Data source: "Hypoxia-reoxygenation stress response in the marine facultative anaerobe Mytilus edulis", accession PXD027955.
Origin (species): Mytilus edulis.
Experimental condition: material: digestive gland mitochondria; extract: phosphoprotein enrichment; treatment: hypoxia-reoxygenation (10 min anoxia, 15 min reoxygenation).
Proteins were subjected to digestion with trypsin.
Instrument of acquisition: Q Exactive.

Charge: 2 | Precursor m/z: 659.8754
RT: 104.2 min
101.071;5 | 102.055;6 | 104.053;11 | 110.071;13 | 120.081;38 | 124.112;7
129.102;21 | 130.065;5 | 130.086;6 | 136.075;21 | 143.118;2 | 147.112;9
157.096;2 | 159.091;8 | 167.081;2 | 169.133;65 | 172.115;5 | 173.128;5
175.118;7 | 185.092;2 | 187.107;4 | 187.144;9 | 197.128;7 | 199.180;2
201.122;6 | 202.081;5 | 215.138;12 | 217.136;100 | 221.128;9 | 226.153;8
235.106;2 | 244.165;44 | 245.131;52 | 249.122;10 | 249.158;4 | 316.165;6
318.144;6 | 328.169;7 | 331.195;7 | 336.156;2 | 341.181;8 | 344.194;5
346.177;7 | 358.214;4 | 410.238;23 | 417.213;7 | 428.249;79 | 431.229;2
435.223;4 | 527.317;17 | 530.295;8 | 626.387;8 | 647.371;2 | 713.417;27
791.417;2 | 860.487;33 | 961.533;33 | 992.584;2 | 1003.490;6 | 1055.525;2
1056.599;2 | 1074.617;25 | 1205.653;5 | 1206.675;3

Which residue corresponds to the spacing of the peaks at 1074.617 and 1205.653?
Gap 131.036: methionine (M), residue mass 131.040.

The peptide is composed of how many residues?
Its length is 12 residues.

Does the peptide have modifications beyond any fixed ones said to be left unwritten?
The answer is no.

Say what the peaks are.
y1+ +K 147.11
y2+ +P 244.17
y3+ +S 331.20
y4+ +P 428.25
y5+ +V 527.32
y6+ +V 626.39
y7+ +S 713.42
y8+ +F 860.49
y9+ +T 961.53
y10+ +L 1074.62
y11+ +M 1205.65
b2+ +IM 245.13
b3+ +L 358.21
y1-H2O+ 129.10
y1-NH3+ 130.09
y2-H2O+ 226.15
y4-H2O+ 410.24
y10-H2O+ 1056.60
a2+ 217.14
int. PS-CO 157.10
int. PS-H2O 167.08
int. VP-CO 169.13
int. PS 185.09
int. SV 187.11
int. LT-CO 187.14
int. VP 197.13
int. LT 215.14
int. TF-CO 221.13
int. FS 235.11
int. TF 249.12
int. TFS-H2O 318.14
int. MLT-H2O 328.17
int. TFS 336.16
int. MLT 346.18
int. TFSV 435.22
imm M 104.05
imm F 120.08

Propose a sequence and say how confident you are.
IMLTFSVVPSPK
Posterior probability: 0.99
Lower-ranked matches: n/a

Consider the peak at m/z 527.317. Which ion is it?
The ion y5+ gives the peak at m/z 527.317; it corresponds to the last 5 residues (VPSPK), charge 1+.

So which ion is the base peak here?
The identity of the m/z 217.136 peak is a2+: the first 2 residues (IM), charge 1+, minus CO.

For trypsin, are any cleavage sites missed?
No site was missed.